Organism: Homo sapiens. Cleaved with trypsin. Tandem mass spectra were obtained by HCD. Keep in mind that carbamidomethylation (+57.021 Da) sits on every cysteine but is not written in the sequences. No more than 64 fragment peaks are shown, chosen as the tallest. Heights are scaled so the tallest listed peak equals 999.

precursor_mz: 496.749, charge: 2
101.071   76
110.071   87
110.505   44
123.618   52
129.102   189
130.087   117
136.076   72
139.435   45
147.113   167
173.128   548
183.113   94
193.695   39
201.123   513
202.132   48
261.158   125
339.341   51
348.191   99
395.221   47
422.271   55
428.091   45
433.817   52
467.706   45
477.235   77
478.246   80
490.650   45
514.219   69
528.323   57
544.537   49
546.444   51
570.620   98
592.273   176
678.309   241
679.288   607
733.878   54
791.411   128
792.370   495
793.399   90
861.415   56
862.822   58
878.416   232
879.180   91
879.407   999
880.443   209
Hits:
  ISLSN[+0.9840]ESNK, near certain, 99%
PTMs: deamidation on N5
Formula: C40H69N11O18
Share of listed intensity explained: 61%
Bond coverage: 7 of 8
From protein: Glycogen phosphorylase, liver form (PYGL, P06737)
Precursor neutral mass: 991.483 Da
Residues the ladder does not order: S4-N5
Ion assignments: 147.11 y1, 261.16 y2, 348.19 y3, 477.24 y4, 679.29 y6, 792.37 y7, 879.41 y8, 201.12 b2, 129.10 y1-H2O, 130.09 y1-NH3, 183.11 b2-H2O, 173.13 a2